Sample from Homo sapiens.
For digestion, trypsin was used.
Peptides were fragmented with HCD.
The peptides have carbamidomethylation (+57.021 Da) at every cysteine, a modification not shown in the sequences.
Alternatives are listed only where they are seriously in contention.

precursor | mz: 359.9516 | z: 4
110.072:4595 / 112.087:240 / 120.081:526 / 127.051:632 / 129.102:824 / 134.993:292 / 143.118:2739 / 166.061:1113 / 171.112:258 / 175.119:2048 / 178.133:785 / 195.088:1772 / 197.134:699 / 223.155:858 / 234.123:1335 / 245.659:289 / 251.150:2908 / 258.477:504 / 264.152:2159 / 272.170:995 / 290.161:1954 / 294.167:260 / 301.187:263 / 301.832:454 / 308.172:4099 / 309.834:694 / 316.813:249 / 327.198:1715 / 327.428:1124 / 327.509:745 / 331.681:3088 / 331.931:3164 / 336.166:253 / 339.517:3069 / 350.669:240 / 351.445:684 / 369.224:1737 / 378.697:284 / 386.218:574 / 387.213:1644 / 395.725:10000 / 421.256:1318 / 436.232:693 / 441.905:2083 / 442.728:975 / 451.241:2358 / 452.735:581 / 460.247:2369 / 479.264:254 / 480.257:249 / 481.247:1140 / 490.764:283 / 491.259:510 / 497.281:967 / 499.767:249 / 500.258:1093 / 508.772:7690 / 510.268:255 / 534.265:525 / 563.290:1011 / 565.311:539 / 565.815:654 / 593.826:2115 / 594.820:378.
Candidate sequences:
1. LHGLPEHRQPPR, probability 99%
Modified residues: none | Calculated monoisotopic mass: 1435.7797 Da | Precursor error: -1.6 ppm | Matched intensity: 79% | Backbone bonds with an ion: 11 of 11 | From protein: Protein sprouty homolog 2 (SPRY2, O43597) | Residues: 82-93 | Protein's organism: Homo sapiens | Order not fixed by the main ion series: none
Identified fragments: 175.119 -> y1 | 272.170 -> y2 | 369.224 -> y3 | 497.281 -> y4 | 327.198 -> y5++ | 395.725 -> y6++ | 264.152 -> y6+++ | 460.247 -> y7++ | 508.772 -> y8++ | 339.517 -> y8+++ | 565.311 -> y9++ | 593.826 -> y10++ | 441.905 -> y11+++ | 331.681 -> y11++++ | 251.150 -> b2 | 308.172 -> b3 | 421.256 -> b4 | 480.257 -> y4-NH3 | 387.213 -> y6-NH3++ | 451.241 -> y7-H2O++ | 499.767 -> y8-H2O++ | 500.258 -> y8-NH3++ | 290.161 -> b3-H2O | 223.155 -> a2 | 143.118 -> int. GL-CO | 171.112 -> int. GL | 195.088 -> int. HG | 294.167 -> int. HR | 110.072 -> immonium H | 112.087 -> immonium R-NH3 | 331.931 -> y11++++ M+1 | 565.815 -> y9++ M+1